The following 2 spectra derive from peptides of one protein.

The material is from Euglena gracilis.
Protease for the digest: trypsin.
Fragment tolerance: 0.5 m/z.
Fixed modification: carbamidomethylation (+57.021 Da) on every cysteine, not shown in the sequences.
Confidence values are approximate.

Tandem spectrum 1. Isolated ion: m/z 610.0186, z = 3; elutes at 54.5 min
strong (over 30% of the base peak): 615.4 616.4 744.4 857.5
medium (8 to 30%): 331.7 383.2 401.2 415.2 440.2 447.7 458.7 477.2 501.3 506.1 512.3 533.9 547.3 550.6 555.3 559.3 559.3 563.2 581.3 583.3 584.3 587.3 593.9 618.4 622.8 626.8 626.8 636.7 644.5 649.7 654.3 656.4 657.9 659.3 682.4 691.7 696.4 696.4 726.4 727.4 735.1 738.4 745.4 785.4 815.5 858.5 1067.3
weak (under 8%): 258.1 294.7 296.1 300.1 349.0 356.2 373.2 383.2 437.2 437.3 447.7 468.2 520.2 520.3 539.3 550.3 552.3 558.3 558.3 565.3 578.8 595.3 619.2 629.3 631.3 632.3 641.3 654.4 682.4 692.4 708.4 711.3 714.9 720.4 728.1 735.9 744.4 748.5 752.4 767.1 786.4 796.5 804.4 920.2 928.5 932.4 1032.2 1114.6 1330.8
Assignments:
| m/z | ion |
|---|---|
| 300.1 | b3 |
| 383.2 | b4-18 |
| 401.2 | b4 |
| 477.2 | b10-18^2 |
| 501.3 | y4 |
| 533.9 | b11-18^2 |
| 539.3 | b6-18 |
| 558.3 | y5 |
| 615.4 | y6 |
| 616.4 | y6 iso1 |
| 626.8 | b13-18^2 |
| 636.7 | y12^2 |
| 726.4 | y7-18 |
| 744.4 | y7 |
| 785.4 | b16^2 |
| 857.5 | y8 |
| 858.5 | y8 iso1 |
| 928.5 | y9 |
Candidate: SVITVGIETALEGGQILK (prob. 99%)

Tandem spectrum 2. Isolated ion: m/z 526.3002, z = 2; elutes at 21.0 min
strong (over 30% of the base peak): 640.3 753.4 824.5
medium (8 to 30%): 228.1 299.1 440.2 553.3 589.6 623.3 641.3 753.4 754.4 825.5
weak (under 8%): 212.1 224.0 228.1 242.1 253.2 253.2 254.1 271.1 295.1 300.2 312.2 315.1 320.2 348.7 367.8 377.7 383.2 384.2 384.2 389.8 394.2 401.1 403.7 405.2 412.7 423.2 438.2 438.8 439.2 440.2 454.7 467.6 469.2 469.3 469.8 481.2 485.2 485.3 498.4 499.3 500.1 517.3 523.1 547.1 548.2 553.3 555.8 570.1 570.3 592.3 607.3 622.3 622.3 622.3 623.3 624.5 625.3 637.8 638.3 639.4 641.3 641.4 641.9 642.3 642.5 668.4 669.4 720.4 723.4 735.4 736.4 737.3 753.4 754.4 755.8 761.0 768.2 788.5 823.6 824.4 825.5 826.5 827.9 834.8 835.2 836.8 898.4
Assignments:
| m/z | ion |
|---|---|
| 228.1 | b3 |
| 271.1 | a4 |
| 295.1 | y2-17 |
| 299.1 | b4 |
| 312.2 | y2 |
| 394.2 | b5-18 |
| 423.2 | y3-17 |
| 440.2 | y3 |
| 481.2 | b6-18 |
| 499.3 | b6 |
| 553.3 | y4 |
| 622.3 | y5-18 |
| 623.3 | y5-17 |
| 640.3 | y5 |
| 641.3 | y5 iso1 |
| 735.4 | y6-18 |
| 736.4 | y6-17 |
| 753.4 | y6 |
| 824.5 | y7 |
| 825.5 | y7 iso1 |
Candidate: GGLALSLQHR (prob. 99%)

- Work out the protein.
  Porin-like protein (Q9FPM7).

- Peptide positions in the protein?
  SVITVGIETALEGGQILK (224-241), GGLALSLQHR (248-257).

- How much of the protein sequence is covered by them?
  Out of 290 residues, 28; that is 10%.